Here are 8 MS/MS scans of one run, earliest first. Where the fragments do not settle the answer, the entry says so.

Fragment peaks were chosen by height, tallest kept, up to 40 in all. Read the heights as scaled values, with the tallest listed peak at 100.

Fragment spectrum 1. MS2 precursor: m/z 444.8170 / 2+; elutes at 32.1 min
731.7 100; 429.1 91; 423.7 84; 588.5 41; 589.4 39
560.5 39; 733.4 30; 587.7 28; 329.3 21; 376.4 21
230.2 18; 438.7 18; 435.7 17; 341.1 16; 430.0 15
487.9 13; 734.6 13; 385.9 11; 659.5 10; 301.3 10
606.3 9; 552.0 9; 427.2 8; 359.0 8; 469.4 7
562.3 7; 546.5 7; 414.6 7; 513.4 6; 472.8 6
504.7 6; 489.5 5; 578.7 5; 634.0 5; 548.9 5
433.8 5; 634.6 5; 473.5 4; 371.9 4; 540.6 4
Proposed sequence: not identified

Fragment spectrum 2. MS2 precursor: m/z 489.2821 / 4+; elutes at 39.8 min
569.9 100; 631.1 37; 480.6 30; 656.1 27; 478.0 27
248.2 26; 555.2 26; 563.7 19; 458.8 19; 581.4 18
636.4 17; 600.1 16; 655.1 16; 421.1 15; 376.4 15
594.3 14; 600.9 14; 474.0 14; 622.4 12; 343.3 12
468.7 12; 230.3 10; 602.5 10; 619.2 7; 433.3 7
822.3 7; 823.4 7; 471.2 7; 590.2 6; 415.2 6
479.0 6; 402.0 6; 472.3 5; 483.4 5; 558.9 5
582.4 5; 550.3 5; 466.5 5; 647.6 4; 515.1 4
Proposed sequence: no reliable match

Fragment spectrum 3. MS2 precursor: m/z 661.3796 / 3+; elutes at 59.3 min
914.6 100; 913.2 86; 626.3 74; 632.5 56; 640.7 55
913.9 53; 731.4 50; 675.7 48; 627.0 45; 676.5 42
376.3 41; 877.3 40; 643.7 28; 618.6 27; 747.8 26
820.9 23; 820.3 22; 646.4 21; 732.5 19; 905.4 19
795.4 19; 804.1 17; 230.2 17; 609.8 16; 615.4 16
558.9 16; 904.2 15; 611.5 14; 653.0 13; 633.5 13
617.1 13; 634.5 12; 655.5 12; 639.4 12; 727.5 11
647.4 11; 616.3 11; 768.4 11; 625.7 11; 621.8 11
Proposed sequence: [TMT6plex]-LWSDFK[TMT6plex]DQQK[TMT6plex]
Match probability: 0.85
Other possibilities: nothing close
Marked peaks:
mz,ion
376.3,y1
632.5,y3
626.3,y6^2+
727.5,y8^2+
820.9,y9^2+
731.4,b4
618.6,b6^2+
804.1,b9^2+
615.4,y3-17
655.5,precursor-18^3+
633.5,y3 isotope
732.5,b4 isotope

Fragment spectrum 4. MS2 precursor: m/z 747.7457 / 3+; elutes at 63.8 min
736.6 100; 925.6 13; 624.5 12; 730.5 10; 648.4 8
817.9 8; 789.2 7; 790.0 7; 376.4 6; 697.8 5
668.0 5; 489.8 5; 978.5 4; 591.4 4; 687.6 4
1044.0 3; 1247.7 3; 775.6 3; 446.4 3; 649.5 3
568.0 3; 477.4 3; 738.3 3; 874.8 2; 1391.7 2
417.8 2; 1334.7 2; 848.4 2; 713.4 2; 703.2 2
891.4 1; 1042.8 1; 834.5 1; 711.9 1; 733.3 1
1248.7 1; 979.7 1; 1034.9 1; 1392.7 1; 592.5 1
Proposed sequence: no peptide assigned

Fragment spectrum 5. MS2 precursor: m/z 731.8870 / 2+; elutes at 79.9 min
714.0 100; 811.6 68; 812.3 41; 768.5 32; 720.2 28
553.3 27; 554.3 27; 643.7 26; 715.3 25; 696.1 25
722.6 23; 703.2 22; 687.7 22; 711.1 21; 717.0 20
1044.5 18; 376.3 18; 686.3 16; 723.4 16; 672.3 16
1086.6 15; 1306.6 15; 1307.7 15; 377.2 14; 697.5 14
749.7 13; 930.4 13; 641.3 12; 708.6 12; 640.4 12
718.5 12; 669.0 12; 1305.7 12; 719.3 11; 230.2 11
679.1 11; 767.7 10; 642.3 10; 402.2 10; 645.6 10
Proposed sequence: [TMT6plex]-FGVFNYSPFR
Match probability: 0.60
Other possibilities: nothing close
Marked peaks:
mz,ion
930.4,y7
1086.6,y9
1044.5,b7
402.2,y3-17

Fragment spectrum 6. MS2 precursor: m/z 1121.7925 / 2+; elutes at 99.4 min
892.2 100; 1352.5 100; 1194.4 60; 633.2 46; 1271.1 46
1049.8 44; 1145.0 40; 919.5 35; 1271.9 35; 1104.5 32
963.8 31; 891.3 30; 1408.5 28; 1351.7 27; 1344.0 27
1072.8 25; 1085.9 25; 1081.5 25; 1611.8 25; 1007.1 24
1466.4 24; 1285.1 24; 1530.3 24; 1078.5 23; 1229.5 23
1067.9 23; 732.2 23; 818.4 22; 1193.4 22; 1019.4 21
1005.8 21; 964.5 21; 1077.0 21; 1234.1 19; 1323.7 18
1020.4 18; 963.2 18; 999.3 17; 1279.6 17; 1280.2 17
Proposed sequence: no confident match

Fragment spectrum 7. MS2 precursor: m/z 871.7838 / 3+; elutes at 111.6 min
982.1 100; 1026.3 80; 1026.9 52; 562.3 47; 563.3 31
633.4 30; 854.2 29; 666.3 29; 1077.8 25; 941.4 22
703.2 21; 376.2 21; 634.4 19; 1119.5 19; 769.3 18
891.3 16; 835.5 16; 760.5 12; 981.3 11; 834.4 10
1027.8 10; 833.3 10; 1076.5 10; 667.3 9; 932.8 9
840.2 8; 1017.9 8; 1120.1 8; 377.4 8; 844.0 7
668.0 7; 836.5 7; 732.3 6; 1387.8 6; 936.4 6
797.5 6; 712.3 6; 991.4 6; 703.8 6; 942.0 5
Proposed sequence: no reliable match

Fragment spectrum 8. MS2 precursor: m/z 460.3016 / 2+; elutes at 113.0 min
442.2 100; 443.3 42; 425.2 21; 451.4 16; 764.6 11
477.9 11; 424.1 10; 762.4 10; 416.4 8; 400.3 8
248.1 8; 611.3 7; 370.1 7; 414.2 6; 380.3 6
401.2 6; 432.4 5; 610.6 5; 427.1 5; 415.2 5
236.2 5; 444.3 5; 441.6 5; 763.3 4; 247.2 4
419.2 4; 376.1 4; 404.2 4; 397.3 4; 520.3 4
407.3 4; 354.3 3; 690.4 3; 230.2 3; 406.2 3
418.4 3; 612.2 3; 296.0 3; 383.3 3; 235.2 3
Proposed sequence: no confident match

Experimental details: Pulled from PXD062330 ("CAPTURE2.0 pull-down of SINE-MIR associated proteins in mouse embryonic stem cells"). The sample originates from Mus musculus. Sample details: strain: embryonic stem cells; material: cells; extract: CAPTURE2.0 biotin pull-down (biotinylated dCas9 with MIR-targeting sgRNAs). The proteins were cleaved with trypsin. Precursors were fragmented using CID; instrument: Orbitrap Eclipse. MS2 resolution: low (0.5 m/z tolerance).